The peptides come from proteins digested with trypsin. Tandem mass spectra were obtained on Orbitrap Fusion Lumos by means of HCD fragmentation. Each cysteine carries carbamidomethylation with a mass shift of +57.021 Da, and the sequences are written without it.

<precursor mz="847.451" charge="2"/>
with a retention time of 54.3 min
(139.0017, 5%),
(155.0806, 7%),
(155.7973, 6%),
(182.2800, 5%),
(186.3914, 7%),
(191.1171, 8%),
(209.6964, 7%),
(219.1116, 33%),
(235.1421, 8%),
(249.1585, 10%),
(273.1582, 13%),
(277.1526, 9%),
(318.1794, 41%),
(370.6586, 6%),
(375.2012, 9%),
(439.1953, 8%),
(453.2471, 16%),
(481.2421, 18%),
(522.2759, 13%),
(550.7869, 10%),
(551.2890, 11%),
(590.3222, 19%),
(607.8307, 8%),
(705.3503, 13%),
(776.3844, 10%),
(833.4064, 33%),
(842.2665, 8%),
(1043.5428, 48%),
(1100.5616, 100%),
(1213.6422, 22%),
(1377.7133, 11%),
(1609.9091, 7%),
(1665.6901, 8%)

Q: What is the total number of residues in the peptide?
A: Residue count: 17.

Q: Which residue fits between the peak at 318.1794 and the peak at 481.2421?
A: A difference of 163.0627 is observed; it matches tyrosine (Y), residue mass 163.0633.

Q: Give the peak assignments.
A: 590.3222 y6, 705.3503 y7 +D, 776.3844 y8 +A, 833.4064 y9 +G, 1043.5428 y11 +PL, 522.2759 y11 2+, 1100.5616 y12 +G, 550.7869 y12 2+, 1213.6422 y13 +I, 219.1116 b2 +FA, 318.1794 b3 +V, 481.2421 b4 +Y, 191.1171 a2, 453.2471 a4, 155.0806 int(GP), 249.1585 int(YI-CO), 277.1526 int(YI), 551.2890 y12 2+ 13C

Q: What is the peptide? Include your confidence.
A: FAVYIGPLGADTAATAR (prob. 0.99)

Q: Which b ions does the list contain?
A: b2, b3 and b4.